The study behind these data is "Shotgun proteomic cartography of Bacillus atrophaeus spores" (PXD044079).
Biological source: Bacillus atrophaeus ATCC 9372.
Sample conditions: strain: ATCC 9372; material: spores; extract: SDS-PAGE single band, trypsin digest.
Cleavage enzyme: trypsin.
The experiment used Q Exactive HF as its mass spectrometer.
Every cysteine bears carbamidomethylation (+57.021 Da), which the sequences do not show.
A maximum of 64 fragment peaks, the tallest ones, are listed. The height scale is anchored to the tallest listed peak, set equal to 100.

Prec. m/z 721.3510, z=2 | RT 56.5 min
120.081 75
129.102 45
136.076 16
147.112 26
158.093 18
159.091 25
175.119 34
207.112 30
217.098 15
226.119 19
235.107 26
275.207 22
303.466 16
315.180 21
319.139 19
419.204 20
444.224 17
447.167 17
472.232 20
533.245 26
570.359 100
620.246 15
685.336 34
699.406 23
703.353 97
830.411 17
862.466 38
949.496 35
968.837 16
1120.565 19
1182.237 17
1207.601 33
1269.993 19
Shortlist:
1. FSSGNSYEPQVVK	99%
Modifications: none
Formula: C64H96N16O22
Calculated mass: 1440.6885 Da
Error: -0.7 ppm
Explained intensity: 51%
Backbone bonds with an ion: 7 of 12
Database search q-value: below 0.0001
Precursor neutral mass: 1440.687 Da
Order not fixed by the main ion series: F1-S2, G4-N5, P9-V12
Ions assigned: 147.112: y1 | 570.359: y5 | 699.406: y6 | 862.466: y7 | 949.496: y8 | 1120.565: y10 | 1207.601: y11 | 235.107: b2 | 129.102: y1-H2O | 217.098: b2-H2O | 207.112: a2 | 226.119: internal-PQ | 120.081: imm. F | 136.076: imm. Y